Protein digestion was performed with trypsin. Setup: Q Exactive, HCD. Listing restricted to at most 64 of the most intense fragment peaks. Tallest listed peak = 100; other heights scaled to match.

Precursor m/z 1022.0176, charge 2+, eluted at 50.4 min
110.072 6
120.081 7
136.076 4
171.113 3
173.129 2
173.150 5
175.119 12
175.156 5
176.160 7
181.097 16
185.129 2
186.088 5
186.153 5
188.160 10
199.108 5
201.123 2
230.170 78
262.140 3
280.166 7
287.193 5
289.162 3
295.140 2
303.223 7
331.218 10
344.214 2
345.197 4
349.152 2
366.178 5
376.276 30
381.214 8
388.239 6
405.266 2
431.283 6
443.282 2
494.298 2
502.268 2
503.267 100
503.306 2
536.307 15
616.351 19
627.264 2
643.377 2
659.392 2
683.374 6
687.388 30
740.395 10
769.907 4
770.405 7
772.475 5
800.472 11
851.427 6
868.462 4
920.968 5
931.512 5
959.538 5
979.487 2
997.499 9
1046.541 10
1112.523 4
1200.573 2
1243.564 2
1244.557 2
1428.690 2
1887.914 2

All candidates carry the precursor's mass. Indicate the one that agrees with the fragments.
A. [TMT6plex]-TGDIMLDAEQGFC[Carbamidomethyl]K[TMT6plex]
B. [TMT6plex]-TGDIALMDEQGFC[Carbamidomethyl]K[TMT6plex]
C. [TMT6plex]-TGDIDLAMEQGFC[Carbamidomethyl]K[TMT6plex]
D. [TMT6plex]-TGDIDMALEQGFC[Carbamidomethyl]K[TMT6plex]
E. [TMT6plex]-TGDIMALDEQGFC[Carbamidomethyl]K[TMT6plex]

B
Matched b and y ions stand at 11 for A, 16 for B, 11 for C, 11 for D and 13 for E.

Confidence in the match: confident, 99%
Fragment assignments: 503.267 b3 | 230.170 cleaved tag | 687.388 b5 | 376.276 y1 | 616.351 b4 | 536.307 y2 | 800.472 b6 | 740.395 y4 | 1046.541 b8 | 331.218 b1 | 997.499 y6 | 120.081 Imm-F | 303.223 a1 | 388.239 b2 | 683.374 y3 | 851.427 y5-NH3 | 772.475 a6 | 186.088 internal QG | 931.512 b7 | 1112.523 y7 | 868.462 y5 | 1244.557 y8 iso1 | 979.487 y6-H2O | 659.392 a5 | 1243.564 y8 | 185.129 internal IA